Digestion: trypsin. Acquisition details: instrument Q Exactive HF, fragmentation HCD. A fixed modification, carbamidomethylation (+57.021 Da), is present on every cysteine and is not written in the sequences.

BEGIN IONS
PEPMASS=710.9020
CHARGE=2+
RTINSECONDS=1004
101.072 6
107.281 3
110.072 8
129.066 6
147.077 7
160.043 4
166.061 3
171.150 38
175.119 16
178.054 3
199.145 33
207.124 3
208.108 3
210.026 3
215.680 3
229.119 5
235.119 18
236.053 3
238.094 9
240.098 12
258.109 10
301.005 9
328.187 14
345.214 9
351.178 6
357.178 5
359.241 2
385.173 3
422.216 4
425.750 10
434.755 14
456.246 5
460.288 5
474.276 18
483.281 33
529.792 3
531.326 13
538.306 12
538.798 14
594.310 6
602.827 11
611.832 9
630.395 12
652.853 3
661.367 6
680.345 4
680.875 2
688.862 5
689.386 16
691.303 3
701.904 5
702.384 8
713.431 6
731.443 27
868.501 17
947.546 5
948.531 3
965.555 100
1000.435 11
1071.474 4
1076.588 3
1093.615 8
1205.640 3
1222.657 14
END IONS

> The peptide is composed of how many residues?
Number of residues: 13.

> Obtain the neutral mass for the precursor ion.
1419.789 Da, i.e. (m/z − 1.00728) × 2.

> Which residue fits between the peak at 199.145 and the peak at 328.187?
The distance between the peaks is 129.042, which fits the residue mass of glutamate (E), 129.043.

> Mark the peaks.
175.119 y1
359.241 y3
460.288 y4
531.326 y5
630.395 y6
731.443 y7
868.501 y8
434.755 y8^2
965.555 y9
483.281 y9^2
1093.615 y10
1222.657 y11
611.832 y11^2
661.367 y12^2
199.145 b2
328.187 b3
456.246 b4
713.431 y7-H2O
425.750 y8-H2O^2
947.546 y9-H2O
948.531 y9-NH3
474.276 y9-H2O^2
1076.588 y10-NH3
538.306 y10-H2O^2
538.798 y10-NH3^2
1205.640 y11-NH3
602.827 y11-H2O^2
652.853 y12-NH3^2
171.150 a2
702.384 precursor-NH3^2
207.124 internal PH-CO
229.119 internal VE
235.119 internal PH
240.098 internal EQ-H2O
258.109 internal EQ
357.178 internal VEQ
101.072 Q immonium
110.072 H immonium

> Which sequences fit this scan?
VVEQPHTVATAIR (0.99)

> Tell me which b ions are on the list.
b2, b3 and b4.

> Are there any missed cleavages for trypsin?
None present.